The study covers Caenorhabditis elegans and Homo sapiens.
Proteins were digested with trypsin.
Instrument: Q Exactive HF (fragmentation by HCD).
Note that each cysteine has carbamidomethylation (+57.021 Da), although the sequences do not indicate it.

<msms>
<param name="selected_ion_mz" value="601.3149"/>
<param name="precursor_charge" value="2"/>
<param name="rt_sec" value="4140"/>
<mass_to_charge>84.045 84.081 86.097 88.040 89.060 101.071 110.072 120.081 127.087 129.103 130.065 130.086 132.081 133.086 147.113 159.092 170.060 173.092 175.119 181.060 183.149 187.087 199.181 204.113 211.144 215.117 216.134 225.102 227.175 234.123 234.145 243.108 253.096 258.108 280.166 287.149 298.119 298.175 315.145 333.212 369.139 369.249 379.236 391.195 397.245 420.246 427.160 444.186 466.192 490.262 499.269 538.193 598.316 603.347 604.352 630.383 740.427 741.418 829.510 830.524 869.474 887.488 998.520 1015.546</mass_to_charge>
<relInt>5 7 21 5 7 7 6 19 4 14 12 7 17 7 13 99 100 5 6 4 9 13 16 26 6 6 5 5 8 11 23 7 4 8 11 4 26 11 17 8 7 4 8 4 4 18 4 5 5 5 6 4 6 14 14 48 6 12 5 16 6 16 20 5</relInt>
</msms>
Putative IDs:
  WQEQPLSVSK - firm, 99%
PTMs: none; Elemental formula: C54H84N14O17; Calculated mass: 1200.6139 Da; Mass error: +1.1 ppm; Share of listed intensity explained: 54%; Cleavages seen: 8 of 9; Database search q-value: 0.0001; Organism: Caenorhabditis elegans; Observed mass: 1200.615 Da
Ions assigned:
| m/z | ion |
|---|---|
| 84.045 | immonium E-18 |
| 84.081 | immonium K-17 |
| 86.097 | immonium L/I |
| 101.071 | immonium Q |
| 129.103 | y1-18 |
| 130.086 | y1-17 |
| 147.113 | y1 |
| 159.092 | immonium W |
| 183.149 | PL-28 internal |
| 211.144 | PL internal |
| 216.134 | y2-18 |
| 234.145 | y2 |
| 258.108 | QE internal |
| 280.166 | PLS-18 internal |
| 287.149 | a2 |
| 298.119 | b2-17 |
| 298.175 | PLS internal |
| 315.145 | b2 |
| 333.212 | y3 |
| 397.245 | PLSV internal |
| 420.246 | y4 |
| 427.160 | b3-17 |
| 444.186 | b3 |
| 499.269 | y9-18(2+) |
| 630.383 | y6 |
| 740.427 | y7-18 |
| 741.418 | y7-17 |
| 869.474 | y8-18 |
| 887.488 | y8 |
| 998.520 | y9-17 |
| 1015.546 | y9 |